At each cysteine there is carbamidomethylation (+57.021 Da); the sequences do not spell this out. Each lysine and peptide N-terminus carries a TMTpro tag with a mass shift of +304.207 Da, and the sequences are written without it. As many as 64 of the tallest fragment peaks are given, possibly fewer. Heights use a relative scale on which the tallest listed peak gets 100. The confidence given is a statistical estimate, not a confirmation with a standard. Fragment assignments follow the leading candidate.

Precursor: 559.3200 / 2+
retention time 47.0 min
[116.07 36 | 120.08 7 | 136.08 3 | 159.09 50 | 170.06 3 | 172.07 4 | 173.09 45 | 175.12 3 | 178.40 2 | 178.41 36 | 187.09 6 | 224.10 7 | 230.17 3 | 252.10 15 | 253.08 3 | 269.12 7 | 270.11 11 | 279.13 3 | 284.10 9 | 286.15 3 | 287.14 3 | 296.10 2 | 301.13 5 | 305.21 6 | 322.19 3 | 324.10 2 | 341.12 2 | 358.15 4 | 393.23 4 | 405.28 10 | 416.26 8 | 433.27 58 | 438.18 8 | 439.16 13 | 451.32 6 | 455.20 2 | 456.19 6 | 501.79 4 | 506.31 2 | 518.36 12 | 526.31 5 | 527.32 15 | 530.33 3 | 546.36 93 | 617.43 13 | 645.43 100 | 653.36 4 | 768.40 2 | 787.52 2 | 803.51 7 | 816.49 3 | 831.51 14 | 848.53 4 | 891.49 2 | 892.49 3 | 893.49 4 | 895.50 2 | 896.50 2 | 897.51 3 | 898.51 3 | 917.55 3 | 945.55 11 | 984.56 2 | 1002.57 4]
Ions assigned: 116.07 = y1, 173.09 = y2, 287.14 = y3, 433.27 = b1, 546.36 = b2, 645.43 = b3, 831.51 = b4, 945.55 = b5, 1002.57 = b6, 269.12 = y3-18, 270.11 = y3-17, 455.20 = y4-18, 456.19 = y4-17, 984.56 = b6-18, 405.28 = a1, 518.36 = a2, 617.43 = a3, 803.51 = a4, 917.55 = a5, 172.07 = int. NG, 286.15 = int. VW, 301.13 = int. WN, 358.15 = int. WNG, 159.09 = imm W, 305.21 = tag ion
Shortlist:
1. QIVWNGP (99%)
Mods: only the fixed ones
Monoisotopic mass: 1116.6252 Da
Intensity explained: 70%
Backbone bonds with an ion: 6 of 6
Protein match: Phosphoglycerate kinase 1 (PGK1, P00558)
Position in protein: 333-339

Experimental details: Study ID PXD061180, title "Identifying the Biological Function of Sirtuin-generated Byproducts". The sample derives from Homo sapiens. Sample conditions: strain: HCT116; material: cell lysate; extract: soluble fraction after 48-58 °C heat gradient; multiplexed treatments: water control, O-acetyl-ADP-ribose, ADP-ribose, nicotinamide, NAD, AMP (1 mM each). The protein sample was treated with trypsin for digestion. Instrument used: Orbitrap Fusion Lumos. Fragmentation used: HCD.